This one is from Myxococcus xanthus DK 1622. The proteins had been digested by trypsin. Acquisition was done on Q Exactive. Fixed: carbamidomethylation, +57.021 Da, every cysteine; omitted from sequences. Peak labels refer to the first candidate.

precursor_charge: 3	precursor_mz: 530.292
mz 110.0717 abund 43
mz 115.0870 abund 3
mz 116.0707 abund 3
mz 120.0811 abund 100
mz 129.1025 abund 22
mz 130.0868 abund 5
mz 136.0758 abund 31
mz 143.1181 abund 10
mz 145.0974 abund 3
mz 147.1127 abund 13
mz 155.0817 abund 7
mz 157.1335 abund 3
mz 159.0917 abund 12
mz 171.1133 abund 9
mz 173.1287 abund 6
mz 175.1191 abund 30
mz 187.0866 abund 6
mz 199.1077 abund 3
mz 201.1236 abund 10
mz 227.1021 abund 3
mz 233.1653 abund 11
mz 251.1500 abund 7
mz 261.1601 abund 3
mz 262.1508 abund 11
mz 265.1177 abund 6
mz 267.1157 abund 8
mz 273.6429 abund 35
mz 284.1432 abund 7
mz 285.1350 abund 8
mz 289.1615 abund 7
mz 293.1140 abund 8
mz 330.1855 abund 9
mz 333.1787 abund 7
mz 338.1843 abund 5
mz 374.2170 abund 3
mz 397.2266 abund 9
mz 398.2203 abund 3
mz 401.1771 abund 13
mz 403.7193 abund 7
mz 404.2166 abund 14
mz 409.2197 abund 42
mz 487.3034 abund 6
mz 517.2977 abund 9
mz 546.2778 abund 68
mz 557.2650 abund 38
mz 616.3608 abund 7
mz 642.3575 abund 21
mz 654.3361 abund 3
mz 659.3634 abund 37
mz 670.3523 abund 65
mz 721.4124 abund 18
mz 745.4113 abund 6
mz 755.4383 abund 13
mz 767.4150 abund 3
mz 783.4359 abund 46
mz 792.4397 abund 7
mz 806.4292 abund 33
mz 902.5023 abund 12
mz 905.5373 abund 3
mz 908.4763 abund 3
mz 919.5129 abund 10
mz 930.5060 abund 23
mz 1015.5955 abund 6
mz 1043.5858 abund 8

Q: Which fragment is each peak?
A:
H immonium 110.0717
F immonium 120.0811
internal-GL-CO 143.1181
internal-GL 171.1133
y1 175.1191
internal-LF-CO 233.1653
internal-LH 251.1500
internal-LF 261.1601
y2 262.1508
y4^2+ 273.6429
internal-HF 285.1350
y5^2+ 330.1855
internal-FLH 398.2203
b3 401.1771
y6^2+ 403.7193
y3 409.2197
y4 546.2778
b5 557.2650
a6 642.3575
y5 659.3634
b6 670.3523
a7 755.4383
b7 783.4359
y6 806.4292
y7 919.5129
b8 930.5060
a9 1015.5955
b9 1043.5858

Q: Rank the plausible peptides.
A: REDVGLLFLHFSR - very high, 99%

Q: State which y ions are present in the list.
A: y1, y2, y3, y4, y5, y6 and y7.

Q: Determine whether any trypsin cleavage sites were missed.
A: Cleavage did not occur after R1; the total is 1.

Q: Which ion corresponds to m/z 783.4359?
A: At m/z 783.4359 the ion is b7, which denotes the first 7 residues (REDVGLL), charge 1+.